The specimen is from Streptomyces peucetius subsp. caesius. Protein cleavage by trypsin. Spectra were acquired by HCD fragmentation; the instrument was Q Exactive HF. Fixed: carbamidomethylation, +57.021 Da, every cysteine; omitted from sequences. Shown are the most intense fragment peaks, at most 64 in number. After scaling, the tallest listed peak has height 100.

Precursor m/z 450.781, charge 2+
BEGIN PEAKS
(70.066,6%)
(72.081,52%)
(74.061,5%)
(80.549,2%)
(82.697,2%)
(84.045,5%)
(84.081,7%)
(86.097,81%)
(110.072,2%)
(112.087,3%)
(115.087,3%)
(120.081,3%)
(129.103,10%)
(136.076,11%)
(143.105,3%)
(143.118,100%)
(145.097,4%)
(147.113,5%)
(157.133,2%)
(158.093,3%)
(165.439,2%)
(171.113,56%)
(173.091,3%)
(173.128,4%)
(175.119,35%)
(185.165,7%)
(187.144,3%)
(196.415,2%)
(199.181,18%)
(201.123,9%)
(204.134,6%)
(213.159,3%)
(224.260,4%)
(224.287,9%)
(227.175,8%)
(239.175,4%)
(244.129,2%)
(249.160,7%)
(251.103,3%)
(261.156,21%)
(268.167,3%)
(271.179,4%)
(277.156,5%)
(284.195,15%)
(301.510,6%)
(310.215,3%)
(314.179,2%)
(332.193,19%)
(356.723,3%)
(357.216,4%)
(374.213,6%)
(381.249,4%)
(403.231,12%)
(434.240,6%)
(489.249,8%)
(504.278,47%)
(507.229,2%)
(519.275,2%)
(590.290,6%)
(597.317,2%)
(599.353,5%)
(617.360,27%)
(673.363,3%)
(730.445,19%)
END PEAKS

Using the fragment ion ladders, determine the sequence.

Neutral precursor mass: 899.547 Da, from m/z 450.781 at charge 2+.

y series (read from the C-terminus; start 19.018, water plus a proton):
y1 147.113: +128.095 = K
y2 204.134: +57.021 = G
y3 261.156: +57.022 = G
y4 332.193: +71.037 = A
y5 403.231: +71.038 = A
y6 504.278: +101.047 = T
y7 617.360: +113.082 = L/I
y8 730.445: +113.085 = L/I
Taking the last y ion from MH+ leaves 170.11 = perhaps A + V, or G + L/I (order unknown)

Here is the b series, read from the N-terminus and starting from a proton (1.007):
b2 171.113: +170.106 = perhaps A + V, or G + L/I (order unknown)
b3 284.195: +113.082 = L/I

What the steps support is <170.106>LLTAAGGK; they leave the rest open. Leu and Ile weigh the same, so both are written L.

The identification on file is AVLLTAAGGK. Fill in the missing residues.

AV weighs 170.106, for the gap of 170.106.
Peptide mass: 899.544 Da (calculated).

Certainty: 0.99
Fragment ions: immonium V at 72.081, immonium T at 74.061, immonium K-NH3 at 84.081, immonium L/I at 86.097, y1-H2O at 129.103, a2 at 143.118, int TA-CO at 145.097, y1 at 147.113, b2 at 171.113, int TA at 173.091, int VL-CO at 185.165, int LL-CO at 199.181, y2 at 204.134, int VL at 213.159, int LL at 227.175, y3-NH3 at 244.129, y3 at 261.156, b3 at 284.195, y4 at 332.193, y8-H2O^2+ at 356.723, y8-NH3^2+ at 357.216, y5 at 403.231, y6 at 504.278, y7-H2O at 599.353, y7 at 617.360, y8 at 730.445